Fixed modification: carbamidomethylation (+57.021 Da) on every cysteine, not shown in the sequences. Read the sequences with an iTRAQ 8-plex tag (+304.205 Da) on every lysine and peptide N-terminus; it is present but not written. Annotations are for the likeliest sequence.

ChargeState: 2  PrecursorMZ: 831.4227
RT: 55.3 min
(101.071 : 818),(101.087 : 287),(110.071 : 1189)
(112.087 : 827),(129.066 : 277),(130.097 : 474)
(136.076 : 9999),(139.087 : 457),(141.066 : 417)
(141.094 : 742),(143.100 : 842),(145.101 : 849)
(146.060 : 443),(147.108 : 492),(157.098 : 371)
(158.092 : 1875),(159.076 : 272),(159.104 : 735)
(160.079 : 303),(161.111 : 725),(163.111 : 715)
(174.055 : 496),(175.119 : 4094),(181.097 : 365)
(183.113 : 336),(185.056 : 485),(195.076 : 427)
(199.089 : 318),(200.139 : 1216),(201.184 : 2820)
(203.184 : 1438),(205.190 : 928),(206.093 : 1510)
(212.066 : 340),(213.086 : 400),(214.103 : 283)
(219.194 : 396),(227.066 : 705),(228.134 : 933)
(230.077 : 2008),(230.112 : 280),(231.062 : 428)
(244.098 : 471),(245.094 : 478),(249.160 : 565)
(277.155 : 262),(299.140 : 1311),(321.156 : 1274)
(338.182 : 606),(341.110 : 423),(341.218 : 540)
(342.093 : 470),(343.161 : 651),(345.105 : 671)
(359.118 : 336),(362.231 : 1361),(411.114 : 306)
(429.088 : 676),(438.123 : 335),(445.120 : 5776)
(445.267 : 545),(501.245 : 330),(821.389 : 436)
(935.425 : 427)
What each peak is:
| m/z | ion |
|---|---|
| 101.071 | Q immonium |
| 112.087 | R-NH3 immonium |
| 136.076 | Y immonium |
| 158.092 | y1-NH3+ |
| 175.119 | y1+ |
| 321.156 | y2-NH3+ |
| 338.182 | y2+ |
| 341.218 | internal-NLL |
| 343.161 | internal-DNL |
| 345.105 | internal-DDN |
| 359.118 | internal-QDD |
| 362.231 | b1+ |
| 445.267 | b2-H2O+ |
| 501.245 | y3+ |
| 821.389 | b5+ |
| 935.425 | b6+ |
Candidate peptides:
1) GTQDDNLLYYR (prob. 99%)
Modified residues: only the fixed ones; Calculated mass: 1660.8364 Da; Precursor mass error: -3.3 ppm; Intensity explained: 40%; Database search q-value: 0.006; Observed mass: 1660.831 Da; Residues whose order the peaks leave open: T2-D5

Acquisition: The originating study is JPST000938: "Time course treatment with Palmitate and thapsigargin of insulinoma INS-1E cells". Source organism: Rattus rattus. Protein digestion was performed with trypsin. Mass spectrometer LTQ Orbitrap Velos, fragmentation HCD.